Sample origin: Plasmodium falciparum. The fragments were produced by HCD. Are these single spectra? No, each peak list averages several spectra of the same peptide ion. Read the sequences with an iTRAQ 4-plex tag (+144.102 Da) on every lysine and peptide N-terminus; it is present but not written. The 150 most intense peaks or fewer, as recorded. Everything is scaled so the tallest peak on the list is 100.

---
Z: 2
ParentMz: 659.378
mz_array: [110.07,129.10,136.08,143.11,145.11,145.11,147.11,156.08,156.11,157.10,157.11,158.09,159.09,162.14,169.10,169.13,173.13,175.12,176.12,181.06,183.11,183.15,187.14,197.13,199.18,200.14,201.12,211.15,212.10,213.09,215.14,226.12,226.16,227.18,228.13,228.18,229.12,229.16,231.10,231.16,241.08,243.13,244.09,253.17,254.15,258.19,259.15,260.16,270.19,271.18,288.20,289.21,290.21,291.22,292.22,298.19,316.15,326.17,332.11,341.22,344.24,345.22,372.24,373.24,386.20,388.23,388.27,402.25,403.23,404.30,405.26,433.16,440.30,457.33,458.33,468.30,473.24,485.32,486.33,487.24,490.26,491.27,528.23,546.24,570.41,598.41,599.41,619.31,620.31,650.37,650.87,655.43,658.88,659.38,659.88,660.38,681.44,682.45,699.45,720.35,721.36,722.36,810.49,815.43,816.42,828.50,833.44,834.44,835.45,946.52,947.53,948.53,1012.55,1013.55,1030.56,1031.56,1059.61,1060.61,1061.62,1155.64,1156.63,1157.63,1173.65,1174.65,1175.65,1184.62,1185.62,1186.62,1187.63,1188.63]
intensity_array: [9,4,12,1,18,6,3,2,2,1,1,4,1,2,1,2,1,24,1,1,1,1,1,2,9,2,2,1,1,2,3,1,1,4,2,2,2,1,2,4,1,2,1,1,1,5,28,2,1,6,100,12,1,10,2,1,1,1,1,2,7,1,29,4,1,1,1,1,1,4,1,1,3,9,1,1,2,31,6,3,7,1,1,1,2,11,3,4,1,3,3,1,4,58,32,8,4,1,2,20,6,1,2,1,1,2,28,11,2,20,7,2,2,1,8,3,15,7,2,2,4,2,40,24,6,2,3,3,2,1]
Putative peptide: NLLLTESDLR
Confidence: 0.99
Mods: only the fixed ones
Chemical formula: C54[13C]3H100N15[15N]O19
Theoretical neutral mass: 1316.7422 Da
Cleavages seen: 9 of 9
Marked peaks:
145.11 → intact tag
157.11 → y(1)-H2O
158.09 → y(1)-NH3
175.12 → y(1)
176.12 → y(1) M+1
187.14 → int LT-CO
197.13 → int LT-H2O
199.18 → int LL-CO
201.12 → int DL-CO
213.09 → int TE-H2O
215.14 → int LT
227.18 → int LL
228.18 → int LL M+1
229.12 → int DL
231.10 → int TE
231.16 → a(1)
259.15 → b(1)
260.16 → b(1) M+1
270.19 → y(2)-H2O
271.18 → y(2)-NH3
288.20 → y(2)
289.21 → y(2) M+1
290.21 → y(2) M+2
316.15 → int SDL
332.11 → int ESD
344.24 → a(2)
372.24 → b(2)
373.24 → b(2) M+1
386.20 → y(3)-NH3
403.23 → y(3)
433.16 → int TESD
457.33 → a(3)
458.33 → a(3) M+1
468.30 → b(3)-NH3
473.24 → y(4)-NH3
485.32 → b(3)
486.33 → b(3) M+1
490.26 → y(4)
491.27 → y(4) M+1
570.41 → a(4)
598.41 → b(4)
599.41 → b(4) M+1
619.31 → y(5)
620.31 → y(5) M+1
650.37 → prec-H2O++
650.87 → prec-H2O++ M+1
659.38 → prec++
659.88 → prec++ M+1
660.38 → prec++ M+2
681.44 → b(5)-H2O
682.45 → b(5)-H2O M+1
699.45 → b(5)
720.35 → y(6)
721.36 → y(6) M+1
722.36 → y(6) M+2
810.49 → b(6)-H2O
815.43 → y(7)-H2O
816.42 → y(7)-NH3
828.50 → b(6)
833.44 → y(7)
834.44 → y(7) M+1
835.45 → y(7) M+2
946.52 → y(8)
947.53 → y(8) M+1
948.53 → y(8) M+2
1012.55 → b(8)-H2O
1013.55 → b(8)-H2O M+1
1030.56 → b(8)
1031.56 → b(8) M+1
1059.61 → y(9)
1060.61 → y(9) M+1
1061.62 → y(9) M+2